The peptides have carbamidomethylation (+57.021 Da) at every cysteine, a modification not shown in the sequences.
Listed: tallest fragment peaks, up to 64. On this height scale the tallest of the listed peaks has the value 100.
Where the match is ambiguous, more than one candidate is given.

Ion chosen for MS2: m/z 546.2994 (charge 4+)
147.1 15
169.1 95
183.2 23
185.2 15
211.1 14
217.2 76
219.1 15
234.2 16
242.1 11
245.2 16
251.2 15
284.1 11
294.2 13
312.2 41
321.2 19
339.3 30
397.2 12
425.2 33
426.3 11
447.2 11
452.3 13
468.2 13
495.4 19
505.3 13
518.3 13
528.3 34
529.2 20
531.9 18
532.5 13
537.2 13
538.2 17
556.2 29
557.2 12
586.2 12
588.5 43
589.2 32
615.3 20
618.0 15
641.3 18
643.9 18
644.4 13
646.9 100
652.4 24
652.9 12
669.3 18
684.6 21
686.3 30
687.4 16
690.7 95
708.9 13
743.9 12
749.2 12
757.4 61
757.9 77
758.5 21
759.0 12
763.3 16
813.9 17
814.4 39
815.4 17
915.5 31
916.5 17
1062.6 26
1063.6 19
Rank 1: LMSSHLPIQIFTKAFFSSK
P(correct): 0.99
Alternative assignments: none found
Theoretical neutral mass: 2181.1656 Da | Precursor mass error: +1.3 ppm | Share of listed intensity explained: 55% | Bond coverage: 16 of 18 | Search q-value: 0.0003 | Protein: Sulfotransferase 2B1 (SULT2B1, O00204) | Protein positions: 121-139 | Organism: Homo sapiens | Neutral mass: 2181.168 Da | Residues the ladder does not order: S3-H5
Fragment matches: 147.1 is y1 | 217.2 is a2 | 234.2 is y2 | 245.2 is b2 | 321.2 is y3 | 468.2 is y4 | 495.4 is b9-H2O++ | 528.3 is a5 | 531.9 is y9++ | 538.2 is b5-H2O | 556.2 is b5 | 557.2 is b5 M+1 | 588.5 is y10++ | 615.3 is y5 | 646.9 is y17+++ | 652.4 is y11++ | 669.3 is b6 | 686.3 is y6 | 687.4 is y6 M+1 | 690.7 is y18+++ | 708.9 is y12++ | 757.4 is y13++ | 813.9 is y14++ | 814.4 is y7 | 815.4 is y7 M+1 | 915.5 is y8 | 916.5 is y8 M+1 | 1062.6 is y9 | 1063.6 is y9 M+1

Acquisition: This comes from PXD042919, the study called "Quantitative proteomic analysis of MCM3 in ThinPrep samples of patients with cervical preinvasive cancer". Organism: Homo sapiens. Sample details: material: cervical cytology cells (ThinPrep liquid-based sample); method: Orbitrap Fusion Lumos, DDA. Proteolysis: trypsin. Fragments were measured at unit resolution, so match them within 0.5 m/z.